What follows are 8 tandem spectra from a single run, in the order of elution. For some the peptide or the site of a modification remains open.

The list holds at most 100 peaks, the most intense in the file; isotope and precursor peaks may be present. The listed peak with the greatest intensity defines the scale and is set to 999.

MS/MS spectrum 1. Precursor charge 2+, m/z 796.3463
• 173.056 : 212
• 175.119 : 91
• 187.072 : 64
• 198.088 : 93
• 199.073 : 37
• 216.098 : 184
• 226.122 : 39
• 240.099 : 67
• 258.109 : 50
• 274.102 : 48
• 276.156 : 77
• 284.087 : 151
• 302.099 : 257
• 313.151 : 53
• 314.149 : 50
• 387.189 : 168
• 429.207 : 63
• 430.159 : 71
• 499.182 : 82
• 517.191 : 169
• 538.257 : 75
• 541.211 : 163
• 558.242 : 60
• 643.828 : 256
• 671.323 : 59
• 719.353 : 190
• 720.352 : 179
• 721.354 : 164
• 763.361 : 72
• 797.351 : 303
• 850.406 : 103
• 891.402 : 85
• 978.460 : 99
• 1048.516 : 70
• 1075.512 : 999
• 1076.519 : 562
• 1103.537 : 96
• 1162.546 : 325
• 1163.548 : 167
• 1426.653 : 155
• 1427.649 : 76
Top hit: DGEQSPGASMNVE(+14.02)EK
Confidence in the match: leaning
Peak identities: 173.06 is b2; 187.07 is internal-GE; 198.09 is internal-QS-H2O; 216.10 is internal-QS; 240.10 is internal-EQ-H2O; 258.11 is internal-EQ; 274.10 is a3; 276.16 is y2; 284.09 is b3-H2O; 302.10 is b3; 313.15 is internal-QSP; 430.16 is b4; 499.18 is b5-H2O; 517.19 is b5; 538.26 is y10++; 763.36 is y6; 850.41 is y7; 978.46 is y9; 1075.51 is y10; 1076.52 is y10 isotope; 1162.55 is y11; 1163.55 is y11 isotope

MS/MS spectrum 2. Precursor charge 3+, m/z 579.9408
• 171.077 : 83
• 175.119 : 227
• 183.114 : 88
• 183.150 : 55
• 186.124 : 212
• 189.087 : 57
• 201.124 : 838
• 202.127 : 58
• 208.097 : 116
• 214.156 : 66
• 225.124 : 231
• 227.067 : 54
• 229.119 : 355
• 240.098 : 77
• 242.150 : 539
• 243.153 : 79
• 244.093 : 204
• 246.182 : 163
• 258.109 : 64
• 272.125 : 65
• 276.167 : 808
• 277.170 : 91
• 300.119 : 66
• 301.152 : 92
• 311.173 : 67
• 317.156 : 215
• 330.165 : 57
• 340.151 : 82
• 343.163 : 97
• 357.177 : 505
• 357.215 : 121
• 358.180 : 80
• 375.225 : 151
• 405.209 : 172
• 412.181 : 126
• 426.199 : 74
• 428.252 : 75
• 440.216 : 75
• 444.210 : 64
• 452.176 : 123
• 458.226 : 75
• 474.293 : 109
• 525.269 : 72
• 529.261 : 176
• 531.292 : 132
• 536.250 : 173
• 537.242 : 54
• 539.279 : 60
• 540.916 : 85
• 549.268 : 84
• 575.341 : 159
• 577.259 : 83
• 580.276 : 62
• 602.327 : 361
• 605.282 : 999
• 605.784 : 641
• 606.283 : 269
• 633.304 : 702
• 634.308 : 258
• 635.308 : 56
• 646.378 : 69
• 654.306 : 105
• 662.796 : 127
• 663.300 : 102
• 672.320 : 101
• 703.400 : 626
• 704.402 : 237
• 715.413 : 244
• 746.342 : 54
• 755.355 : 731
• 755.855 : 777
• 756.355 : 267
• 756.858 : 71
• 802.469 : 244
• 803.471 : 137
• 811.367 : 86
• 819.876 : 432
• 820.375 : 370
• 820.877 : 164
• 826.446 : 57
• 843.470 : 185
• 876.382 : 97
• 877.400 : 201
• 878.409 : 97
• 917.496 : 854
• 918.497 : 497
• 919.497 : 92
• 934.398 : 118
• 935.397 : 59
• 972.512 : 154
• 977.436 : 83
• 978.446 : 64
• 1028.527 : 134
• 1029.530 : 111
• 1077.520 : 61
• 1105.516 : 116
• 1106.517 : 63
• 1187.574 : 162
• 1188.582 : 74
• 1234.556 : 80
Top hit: VEGKDPLTGGEPMETR + a sodium ion in place of a proton (+21.982 Da) (site open)
Confidence in the match: fairly confident
Peak identities: 175.12 is y1; 201.12 is a2; 202.13 is a2 isotope; 229.12 is b2; 244.09 is internal-GGE; 276.17 is y2; 277.17 is y2 isotope; 317.16 is y5++; 405.21 is y3; 452.18 is internal-EGKD(+21.98); 536.25 is y4; 633.30 is y5; 634.31 is y5 isotope; 635.31 is y5 2nd isotope; 662.80 is y12++; 663.30 is y12++ isotope; 746.34 is y14-H2O++; 755.36 is y14++; 755.86 is y14++ isotope; 756.36 is y14++ 2nd isotope; 756.86 is y14++ 3rd isotope; 811.37 is y15-NH3++; 819.88 is y15++; 820.38 is y15++ isotope; 820.88 is y15++ 2nd isotope; 876.38 is y8; 977.44 is y9; 978.45 is y9 isotope; 1077.52 is a11; 1105.52 is b11; 1106.52 is b11 isotope; 1187.57 is y11; 1188.58 is y11 isotope

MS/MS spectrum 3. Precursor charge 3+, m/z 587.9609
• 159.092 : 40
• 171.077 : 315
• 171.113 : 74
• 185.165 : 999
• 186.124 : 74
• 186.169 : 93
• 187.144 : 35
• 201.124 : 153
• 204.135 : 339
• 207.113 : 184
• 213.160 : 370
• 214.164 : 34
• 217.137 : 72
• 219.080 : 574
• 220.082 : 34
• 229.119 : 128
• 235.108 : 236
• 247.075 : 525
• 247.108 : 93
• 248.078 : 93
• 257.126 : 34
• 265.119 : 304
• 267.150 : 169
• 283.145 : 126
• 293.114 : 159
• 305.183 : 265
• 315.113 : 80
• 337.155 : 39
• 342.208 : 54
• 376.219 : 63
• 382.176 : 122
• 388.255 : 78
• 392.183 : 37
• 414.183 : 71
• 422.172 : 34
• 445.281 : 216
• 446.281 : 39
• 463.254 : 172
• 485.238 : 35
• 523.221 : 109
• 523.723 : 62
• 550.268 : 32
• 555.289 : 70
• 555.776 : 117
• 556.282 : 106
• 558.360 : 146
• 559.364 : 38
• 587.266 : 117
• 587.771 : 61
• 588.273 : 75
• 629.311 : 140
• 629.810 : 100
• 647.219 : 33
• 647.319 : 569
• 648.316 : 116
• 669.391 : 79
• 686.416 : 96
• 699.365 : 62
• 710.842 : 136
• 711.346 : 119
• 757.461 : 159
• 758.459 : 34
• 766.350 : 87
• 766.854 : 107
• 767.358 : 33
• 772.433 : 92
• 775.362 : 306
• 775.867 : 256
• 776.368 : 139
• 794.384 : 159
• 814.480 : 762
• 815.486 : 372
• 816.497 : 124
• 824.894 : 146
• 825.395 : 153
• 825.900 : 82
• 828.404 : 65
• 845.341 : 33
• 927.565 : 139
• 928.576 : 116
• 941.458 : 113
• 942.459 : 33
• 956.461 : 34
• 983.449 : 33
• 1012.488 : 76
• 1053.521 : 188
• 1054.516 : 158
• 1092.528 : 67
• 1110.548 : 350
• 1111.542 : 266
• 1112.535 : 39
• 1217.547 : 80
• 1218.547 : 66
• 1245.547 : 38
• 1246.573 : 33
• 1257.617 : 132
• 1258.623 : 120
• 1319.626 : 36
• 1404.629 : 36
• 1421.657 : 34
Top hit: IVEYFGPGAETISATGK with a sodium ion in place of a proton (+21.982 Da) (unlocalised)
Confidence in the match: fairly confident
Peak identities: 185.17 is a2; 186.12 is y2-H2O; 186.17 is a2 isotope; 204.14 is y2; 213.16 is b2; 214.16 is b2 isotope; 305.18 is y3; 342.21 is b3; 376.22 is y4; 392.18 is internal-VEY; 463.25 is y5; 550.27 is y16+++; 555.78 is y12++; 556.28 is y12++ isotope; 629.31 is y13++; 629.81 is y13++ isotope; 710.84 is y14++; 711.35 is y14++ isotope; 766.35 is y15-H2O++; 766.85 is y15-NH3++; 767.36 is y15-NH3++ isotope; 775.36 is y15++; 775.87 is y15++ isotope; 776.37 is y15++ 2nd isotope; 824.89 is y16++; 825.40 is y16++ isotope; 825.90 is y16++ 2nd isotope; 828.40 is y8; 956.46 is y10; 1053.52 is y11; 1054.52 is y11 isotope; 1092.53 is y12-H2O; 1110.55 is y12; 1111.54 is y12 isotope; 1257.62 is y13; 1258.62 is y13 isotope

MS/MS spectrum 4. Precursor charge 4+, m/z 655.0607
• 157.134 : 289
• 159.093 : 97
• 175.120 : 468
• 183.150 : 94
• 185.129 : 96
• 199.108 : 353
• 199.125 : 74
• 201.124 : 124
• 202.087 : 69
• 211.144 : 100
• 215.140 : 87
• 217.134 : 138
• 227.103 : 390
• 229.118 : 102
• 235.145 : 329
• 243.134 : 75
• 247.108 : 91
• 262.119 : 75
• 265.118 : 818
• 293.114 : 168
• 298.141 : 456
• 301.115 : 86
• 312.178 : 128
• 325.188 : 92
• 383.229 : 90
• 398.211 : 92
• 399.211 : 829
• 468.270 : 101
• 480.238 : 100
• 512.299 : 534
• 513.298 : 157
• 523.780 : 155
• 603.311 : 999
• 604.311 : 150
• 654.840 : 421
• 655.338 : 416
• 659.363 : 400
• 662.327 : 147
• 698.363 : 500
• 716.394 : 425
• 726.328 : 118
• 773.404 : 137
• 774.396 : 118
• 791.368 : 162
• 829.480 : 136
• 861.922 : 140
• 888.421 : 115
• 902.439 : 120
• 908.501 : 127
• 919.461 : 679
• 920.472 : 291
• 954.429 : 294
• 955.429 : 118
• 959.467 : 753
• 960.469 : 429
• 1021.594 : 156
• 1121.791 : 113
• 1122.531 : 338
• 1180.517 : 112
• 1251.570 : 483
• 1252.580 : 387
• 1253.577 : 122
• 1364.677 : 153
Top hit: YETYRIEPEAIEYGENFISHR with an M+1 precursor
Confidence in the match: fairly confident
Modifications: none
Molecular formula: C118H170N30O38
Calculated monoisotopic mass: 2615.2292 Da
Backbone bonds with an ion: 12 of 20
Peak identities: 157.13 is internal-AI-CO; 175.12 is y1; 185.13 is internal-AI; 199.11 is internal-EP-CO; 201.12 is internal-IS; 215.14 is internal-IE-CO; 227.10 is internal-EP; 243.13 is internal-IE; 262.12 is internal-NF; 265.12 is a2; 293.11 is b2; 298.14 is internal-PEA; 301.12 is internal-GEN; 312.18 is y2; 399.21 is y3; 480.24 is y8++; 512.30 is y4; 513.30 is y4 isotope; 659.36 is y5; 773.40 is y6; 902.44 is y7; 959.47 is y8; 960.47 is y8 isotope; 1122.53 is y9; 1251.57 is y10; 1252.58 is y10 isotope; 1253.58 is y10 2nd isotope; 1364.68 is y11

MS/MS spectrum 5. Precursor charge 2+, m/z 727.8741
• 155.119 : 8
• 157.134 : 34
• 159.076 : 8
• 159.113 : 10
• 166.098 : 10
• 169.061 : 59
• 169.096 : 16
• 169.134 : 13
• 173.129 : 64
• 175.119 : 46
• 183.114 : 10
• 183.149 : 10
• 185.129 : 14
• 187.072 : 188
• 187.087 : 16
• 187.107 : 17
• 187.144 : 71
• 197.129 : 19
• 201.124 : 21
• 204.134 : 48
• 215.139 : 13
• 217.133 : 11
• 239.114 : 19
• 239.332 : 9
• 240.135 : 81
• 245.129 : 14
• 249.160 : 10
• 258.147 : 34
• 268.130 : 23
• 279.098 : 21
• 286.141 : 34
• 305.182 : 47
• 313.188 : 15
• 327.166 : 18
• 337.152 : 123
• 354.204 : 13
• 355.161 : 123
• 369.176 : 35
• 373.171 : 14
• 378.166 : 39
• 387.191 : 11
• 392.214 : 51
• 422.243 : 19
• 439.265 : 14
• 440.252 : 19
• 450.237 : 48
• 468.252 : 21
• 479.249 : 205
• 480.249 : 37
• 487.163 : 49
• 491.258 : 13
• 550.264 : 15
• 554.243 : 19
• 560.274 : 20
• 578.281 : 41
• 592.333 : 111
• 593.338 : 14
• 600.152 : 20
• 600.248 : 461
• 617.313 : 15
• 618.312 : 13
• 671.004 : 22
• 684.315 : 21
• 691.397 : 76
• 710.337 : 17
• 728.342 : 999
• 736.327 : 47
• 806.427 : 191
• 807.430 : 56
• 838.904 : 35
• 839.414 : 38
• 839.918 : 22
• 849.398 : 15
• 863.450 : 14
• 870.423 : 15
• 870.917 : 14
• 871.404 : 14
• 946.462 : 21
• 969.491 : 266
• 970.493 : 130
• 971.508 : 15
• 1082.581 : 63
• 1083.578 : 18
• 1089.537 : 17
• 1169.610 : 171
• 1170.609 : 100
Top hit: not identified

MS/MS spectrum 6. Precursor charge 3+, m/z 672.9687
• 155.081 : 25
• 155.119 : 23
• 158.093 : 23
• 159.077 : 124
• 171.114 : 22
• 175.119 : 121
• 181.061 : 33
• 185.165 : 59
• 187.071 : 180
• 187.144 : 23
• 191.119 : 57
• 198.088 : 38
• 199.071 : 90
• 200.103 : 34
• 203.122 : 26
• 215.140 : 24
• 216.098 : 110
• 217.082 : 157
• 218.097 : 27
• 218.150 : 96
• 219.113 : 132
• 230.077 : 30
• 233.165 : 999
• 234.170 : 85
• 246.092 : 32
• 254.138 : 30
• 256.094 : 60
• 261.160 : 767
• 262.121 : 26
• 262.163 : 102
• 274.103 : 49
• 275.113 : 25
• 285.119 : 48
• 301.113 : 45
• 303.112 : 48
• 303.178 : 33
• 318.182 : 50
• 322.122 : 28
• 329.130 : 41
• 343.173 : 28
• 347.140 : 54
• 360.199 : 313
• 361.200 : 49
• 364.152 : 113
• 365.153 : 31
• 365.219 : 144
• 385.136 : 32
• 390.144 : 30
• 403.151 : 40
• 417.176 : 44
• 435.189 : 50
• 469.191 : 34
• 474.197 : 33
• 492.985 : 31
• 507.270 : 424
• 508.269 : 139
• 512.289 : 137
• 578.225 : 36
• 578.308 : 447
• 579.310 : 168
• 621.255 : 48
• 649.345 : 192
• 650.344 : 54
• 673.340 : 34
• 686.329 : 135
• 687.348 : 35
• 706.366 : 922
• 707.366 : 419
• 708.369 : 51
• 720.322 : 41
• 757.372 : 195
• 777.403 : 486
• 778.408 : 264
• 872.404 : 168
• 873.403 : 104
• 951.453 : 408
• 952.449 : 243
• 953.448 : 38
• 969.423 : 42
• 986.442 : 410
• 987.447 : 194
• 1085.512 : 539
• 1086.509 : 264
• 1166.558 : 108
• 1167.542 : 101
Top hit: GESEFAVMSQC(+71.04)AGAAFGGAR
Confidence in the match: fairly confident
Modifications: propionamide on C11
Molecular formula: C84H129N25O29S2
Calculated monoisotopic mass: 2015.8829 Da
Backbone bonds with an ion: 15 of 19
Peak identities: 158.09 is y1-NH3; 159.08 is a2; 171.11 is internal-AV; 175.12 is y1; 187.07 is b2; 191.12 is internal-FA-CO; 198.09 is internal-SQ-H2O; 199.07 is internal-ES-H2O; 200.10 is internal-AGA; 216.10 is internal-SQ; 217.08 is internal-ES; 218.10 is internal-C(+71.04)A-CO; 219.11 is internal-FA; 246.09 is internal-C(+71.04)A; 254.14 is y5++; 256.09 is b3-H2O; 262.12 is internal-FGG; 274.10 is b3; 303.11 is internal-QC(+71.04); 303.18 is y3; 318.18 is internal-FAV; 329.13 is internal-MSQ-H2O; 343.17 is y4-NH3; 347.14 is internal-MSQ; 360.20 is y4; 361.20 is y4 isotope; 364.15 is internal-SEF; 365.15 is internal-SEF isotope; 385.14 is b4-H2O; 390.14 is internal-SQC(+71.04); 403.15 is b4; 435.19 is internal-SEFA; 507.27 is y5; 508.27 is y5 isotope; 578.31 is y6; 579.31 is y6 isotope; 621.26 is b6; 649.35 is y7; 650.34 is y7 isotope; 706.37 is y8; 707.37 is y8 isotope; 708.37 is y8 2nd isotope; 720.32 is b7; 777.40 is y9; 778.41 is y9 isotope; 872.40 is y17++; 951.45 is y10; 952.45 is y10 isotope; 953.45 is y10 2nd isotope; 1166.56 is y12

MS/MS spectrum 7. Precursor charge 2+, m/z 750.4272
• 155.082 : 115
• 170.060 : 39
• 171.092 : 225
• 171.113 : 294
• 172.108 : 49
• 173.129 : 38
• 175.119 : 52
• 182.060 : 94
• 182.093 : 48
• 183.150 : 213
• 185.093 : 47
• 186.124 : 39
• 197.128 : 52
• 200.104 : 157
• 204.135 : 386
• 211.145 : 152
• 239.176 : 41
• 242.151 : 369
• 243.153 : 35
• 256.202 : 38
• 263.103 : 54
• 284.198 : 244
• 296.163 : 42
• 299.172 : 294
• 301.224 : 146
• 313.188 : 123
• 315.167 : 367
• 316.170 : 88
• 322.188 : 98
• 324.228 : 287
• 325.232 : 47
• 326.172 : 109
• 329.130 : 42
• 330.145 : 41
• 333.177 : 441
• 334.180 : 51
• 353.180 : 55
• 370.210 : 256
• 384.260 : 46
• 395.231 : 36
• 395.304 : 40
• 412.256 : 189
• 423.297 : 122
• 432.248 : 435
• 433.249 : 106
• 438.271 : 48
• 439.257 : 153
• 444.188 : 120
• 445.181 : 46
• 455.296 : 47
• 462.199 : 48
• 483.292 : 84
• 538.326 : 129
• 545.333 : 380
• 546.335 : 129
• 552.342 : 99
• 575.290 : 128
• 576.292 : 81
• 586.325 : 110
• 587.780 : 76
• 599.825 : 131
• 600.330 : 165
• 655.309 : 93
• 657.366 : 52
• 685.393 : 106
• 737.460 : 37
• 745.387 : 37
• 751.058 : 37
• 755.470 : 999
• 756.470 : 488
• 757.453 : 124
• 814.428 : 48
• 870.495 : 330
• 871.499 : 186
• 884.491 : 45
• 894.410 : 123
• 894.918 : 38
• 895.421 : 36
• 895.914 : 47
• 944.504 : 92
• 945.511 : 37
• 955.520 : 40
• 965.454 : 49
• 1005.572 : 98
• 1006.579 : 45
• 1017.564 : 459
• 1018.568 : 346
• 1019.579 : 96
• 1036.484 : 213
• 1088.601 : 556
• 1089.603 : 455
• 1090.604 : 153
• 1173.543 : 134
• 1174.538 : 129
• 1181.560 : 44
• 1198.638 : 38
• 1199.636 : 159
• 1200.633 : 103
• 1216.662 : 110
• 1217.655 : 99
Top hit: not identified

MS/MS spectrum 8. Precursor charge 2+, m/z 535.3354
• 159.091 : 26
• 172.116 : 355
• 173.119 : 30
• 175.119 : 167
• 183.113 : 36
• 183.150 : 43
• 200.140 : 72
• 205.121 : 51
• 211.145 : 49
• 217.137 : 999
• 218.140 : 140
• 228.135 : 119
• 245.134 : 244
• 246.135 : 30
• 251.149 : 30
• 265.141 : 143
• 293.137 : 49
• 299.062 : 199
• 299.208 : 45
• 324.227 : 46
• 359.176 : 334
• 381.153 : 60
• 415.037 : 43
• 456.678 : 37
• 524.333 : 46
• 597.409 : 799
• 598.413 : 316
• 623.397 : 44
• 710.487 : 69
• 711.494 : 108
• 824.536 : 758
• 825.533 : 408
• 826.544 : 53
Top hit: MINLPLLVR with an M+1 precursor
Confidence in the match: confident
Modifications: none
Molecular formula: C49H89N13O11S
Calculated monoisotopic mass: 1067.6525 Da
Backbone bonds with an ion: 4 of 8
Peak identities: 175.12 is y1; 183.15 is internal-LP-CO; 200.14 is internal-IN-CO; 211.15 is internal-LP; 217.14 is a2; 218.14 is a2 isotope; 228.14 is internal-IN; 245.13 is b2; 246.14 is b2 isotope; 299.21 is y5++; 324.23 is internal-LPL; 359.18 is b3; 597.41 is y5; 598.41 is y5 isotope; 710.49 is y6; 711.49 is y6 isotope; 824.54 is y7; 825.53 is y7 isotope

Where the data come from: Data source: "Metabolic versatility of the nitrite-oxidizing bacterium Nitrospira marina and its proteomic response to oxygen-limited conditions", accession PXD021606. Organism: Nitrospira marina Nb-295. Nitrospira marina Nb-295 genome was analysed and its physiology tested; the proteome was compared between cultures grown at atmospheric O2 (~200 µM) and O2-limiting conditions (~5.6 µM). Cells were harvested in exponential growth from replicate cultures of each treatment and analysed by shotgun proteomics with spectral counting. Experimental condition: strain: Nb-295; material: cells. Cleaved with trypsin. Recorded on Q Exactive.